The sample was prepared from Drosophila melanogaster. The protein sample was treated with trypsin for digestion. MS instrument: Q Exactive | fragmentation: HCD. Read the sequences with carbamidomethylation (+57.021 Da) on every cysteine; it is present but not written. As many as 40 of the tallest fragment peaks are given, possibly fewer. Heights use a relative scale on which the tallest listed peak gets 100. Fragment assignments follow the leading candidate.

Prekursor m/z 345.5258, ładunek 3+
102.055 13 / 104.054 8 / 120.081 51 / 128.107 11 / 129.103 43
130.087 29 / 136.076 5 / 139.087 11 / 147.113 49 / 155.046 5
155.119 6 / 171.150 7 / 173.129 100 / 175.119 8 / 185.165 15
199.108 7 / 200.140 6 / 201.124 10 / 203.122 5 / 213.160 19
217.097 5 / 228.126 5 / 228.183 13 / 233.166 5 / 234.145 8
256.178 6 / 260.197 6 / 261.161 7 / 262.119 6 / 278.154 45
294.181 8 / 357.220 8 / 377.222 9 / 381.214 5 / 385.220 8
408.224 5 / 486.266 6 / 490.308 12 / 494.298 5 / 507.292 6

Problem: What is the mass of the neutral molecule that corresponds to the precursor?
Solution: 1033.556 Da = 3 × (m/z − 1.00728).

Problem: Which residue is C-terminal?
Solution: Lysine [K].

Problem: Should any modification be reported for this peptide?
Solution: No, none.

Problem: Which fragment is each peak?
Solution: 147.113 = y1, 260.197 = y2, 261.161 = y4^2+, 256.178 = b2, 385.220 = b3, 129.103 = y1-H2O, 130.087 = y1-NH3, 120.081 = b2-NH3^2+, 228.183 = a2, 102.055 = immonium E

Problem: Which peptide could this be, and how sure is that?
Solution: {"RVEEFNLK": "98%"}

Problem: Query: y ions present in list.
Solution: y1, y2 and y4.